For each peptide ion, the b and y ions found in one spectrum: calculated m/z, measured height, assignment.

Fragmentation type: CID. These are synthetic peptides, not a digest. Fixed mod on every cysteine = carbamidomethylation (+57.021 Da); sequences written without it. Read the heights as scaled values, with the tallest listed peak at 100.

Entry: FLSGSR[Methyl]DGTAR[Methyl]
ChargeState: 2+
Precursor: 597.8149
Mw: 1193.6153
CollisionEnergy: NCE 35
ms2:
  189.135: 21  # y_1
  260.172: 4  # y_2
  261.160: 8  # b_2
  267.138: 1  # y_5++
  331.685: 1  # b_6++
  348.192: 3  # b_3
  352.196: 3  # y_6++
  361.219: 8  # y_3
  389.198: 2  # b_7++
  395.712: 4  # y_7++
  405.213: 7  # b_4
  417.709: 4  # b_8++
  418.241: 100  # y_4
  424.223: 8  # y_8++
  467.739: 9  # y_9++
  492.245: 6  # b_5
  524.281: 8  # y_10++
  533.268: 33  # y_5
  662.362: 5  # b_6
  703.385: 4  # y_6
  777.389: 95  # b_7
  790.417: 4  # y_7
  834.410: 10  # b_8
  847.438: 1  # y_8
  934.470: 4  # y_9
  935.458: 6  # b_9
  1006.495: 39  # b_10
  1047.554: 2  # y_10

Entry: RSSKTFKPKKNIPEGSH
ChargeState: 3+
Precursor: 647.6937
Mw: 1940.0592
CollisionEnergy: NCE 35
ms2:
  243.109: 2  # y_2
  300.130: 8  # y_3
  354.195: 2  # b_6++
  418.243: 19  # b_7++
  429.173: 1  # y_4
  441.227: 2  # y_8++
  459.267: 4  # b_4
  466.769: 7  # b_8++
  526.226: 40  # y_5
  530.817: 24  # b_9++
  553.801: 24  # y_10++
  560.315: 1  # b_5
  594.864: 27  # b_10++
  617.849: 4  # y_11++
  639.310: 5  # y_6
  691.383: 3  # y_12++
  707.383: 11  # b_6
  708.428: 75  # b_12++
  753.353: 13  # y_7
  756.954: 6  # b_13++
  821.475: 38  # b_14++
  835.478: 55  # b_7
  849.470: 2  # y_15++
  849.986: 17  # b_15++
  881.448: 15  # y_8
  893.502: 100  # b_16++
  932.531: 2  # b_8
  1009.543: 3  # y_9
  1060.626: 3  # b_9
  1106.595: 15  # y_10

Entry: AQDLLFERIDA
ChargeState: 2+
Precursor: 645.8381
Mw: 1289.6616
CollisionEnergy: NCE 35
ms2:
  200.103: 5  # b_2
  205.082: 8  # y_2
  315.130: 15  # b_3
  318.166: 5  # y_3
  428.214: 13  # b_4
  474.267: 25  # y_4
  487.259: 20  # b_8++
  488.777: 3  # y_8++
  541.298: 32  # b_5
  543.801: 22  # b_9++
  546.290: 2  # y_9++
  601.314: 100  # b_10++
  603.310: 32  # y_5
  610.320: 8  # y_10++
  688.366: 14  # b_6
  750.378: 79  # y_6
  817.409: 17  # b_7
  863.462: 41  # y_7
  973.510: 23  # b_8
  976.546: 11  # y_8
  1086.594: 39  # b_9
  1091.573: 31  # y_9

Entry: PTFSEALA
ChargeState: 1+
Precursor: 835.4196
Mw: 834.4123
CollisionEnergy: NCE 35
ms2:
  346.176: 5  # b_3
  433.208: 6  # b_4
  490.251: 2  # y_5
  562.251: 19  # b_5
  633.288: 69  # b_6
  637.319: 3  # y_6
  746.372: 100  # b_7

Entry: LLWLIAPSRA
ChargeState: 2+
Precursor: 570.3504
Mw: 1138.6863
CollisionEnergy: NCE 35
ms2:
  227.175: 4  # b_2
  333.188: 1  # y_3
  413.255: 18  # b_3
  430.241: 79  # y_4
  457.266: 24  # y_8++
  501.278: 86  # y_5
  525.827: 100  # b_9++
  526.339: 52  # b_4
  614.362: 55  # y_6
  639.423: 52  # b_5
  710.460: 60  # b_6
  727.446: 15  # y_7
  913.525: 12  # y_8
  1050.646: 7  # b_9

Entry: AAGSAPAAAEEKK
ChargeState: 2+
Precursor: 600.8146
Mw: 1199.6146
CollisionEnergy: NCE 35
ms2:
  275.208: 6  # y_2
  287.135: 2  # b_4
  358.172: 8  # b_5
  404.250: 4  # y_3
  422.232: 12  # y_8++
  457.751: 6  # y_9++
  501.267: 6  # y_10++
  526.262: 1  # b_7
  527.762: 3  # b_12++
  529.777: 44  # y_11++
  533.293: 4  # y_4
  565.296: 14  # y_12++
  675.367: 6  # y_6
  746.404: 3  # y_7
  797.379: 2  # b_10
  843.457: 100  # y_8
  914.494: 14  # y_9
  926.421: 5  # b_11
  1001.526: 2  # y_10
  1054.516: 3  # b_12
  1058.548: 6  # y_11

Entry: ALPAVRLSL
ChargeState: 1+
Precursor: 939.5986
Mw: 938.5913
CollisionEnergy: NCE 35
ms2:
  353.218: 11  # b_4
  452.287: 20  # b_5
  488.319: 11  # y_4
  587.388: 7  # y_5
  608.388: 100  # b_6
  658.425: 5  # y_6
  721.472: 27  # b_7
  755.477: 39  # y_7
  808.504: 41  # b_8
  868.561: 5  # y_8

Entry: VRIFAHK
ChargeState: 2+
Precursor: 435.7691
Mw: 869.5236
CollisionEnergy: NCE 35
ms2:
  147.113: 12  # y_1
  256.177: 4  # b_2
  284.172: 4  # y_2
  308.184: 1  # y_5++
  355.209: 4  # y_3
  362.716: 39  # b_6++
  369.261: 3  # b_3
  386.235: 2  # y_6++
  502.277: 2  # y_4
  516.329: 6  # b_4
  587.366: 28  # b_5
  615.361: 5  # y_5
  724.425: 100  # b_6